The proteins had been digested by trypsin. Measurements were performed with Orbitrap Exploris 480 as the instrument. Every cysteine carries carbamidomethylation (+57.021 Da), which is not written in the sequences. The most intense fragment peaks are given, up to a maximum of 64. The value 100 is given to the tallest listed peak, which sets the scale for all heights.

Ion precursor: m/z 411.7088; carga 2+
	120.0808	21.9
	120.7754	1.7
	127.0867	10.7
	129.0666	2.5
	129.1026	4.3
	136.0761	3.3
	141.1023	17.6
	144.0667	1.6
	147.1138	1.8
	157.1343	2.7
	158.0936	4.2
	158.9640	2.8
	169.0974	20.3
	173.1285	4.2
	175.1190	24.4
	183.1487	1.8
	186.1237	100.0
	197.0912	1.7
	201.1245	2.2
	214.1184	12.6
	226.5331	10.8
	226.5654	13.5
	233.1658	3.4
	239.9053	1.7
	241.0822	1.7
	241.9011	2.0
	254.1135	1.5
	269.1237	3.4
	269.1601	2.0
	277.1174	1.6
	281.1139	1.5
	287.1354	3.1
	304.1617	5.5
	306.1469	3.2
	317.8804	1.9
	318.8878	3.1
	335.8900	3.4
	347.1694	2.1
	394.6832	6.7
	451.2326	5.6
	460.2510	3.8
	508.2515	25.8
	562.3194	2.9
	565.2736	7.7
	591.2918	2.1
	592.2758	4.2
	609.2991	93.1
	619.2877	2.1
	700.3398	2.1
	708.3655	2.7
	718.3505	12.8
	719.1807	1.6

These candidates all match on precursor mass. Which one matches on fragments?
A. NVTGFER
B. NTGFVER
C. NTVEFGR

Option A. The matched b and y ions number 7 for A, 3 for B and 4 for C.

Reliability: confident, 99%
Interpreted peaks:
  120.0808 immonium F
  158.0936 y1-NH3
  173.1285 int. VT-CO
  175.1190 y1
  186.1237 a2
  197.0912 b2-NH3
  201.1245 int. VT
  214.1184 b2
  277.1174 int. FE
  287.1354 y2-NH3
  304.1617 y2
  306.1469 int. TGF
  451.2326 y3
  508.2515 y4
  591.2918 y5-H2O
  592.2758 y5-NH3
  609.2991 y5
  708.3655 y6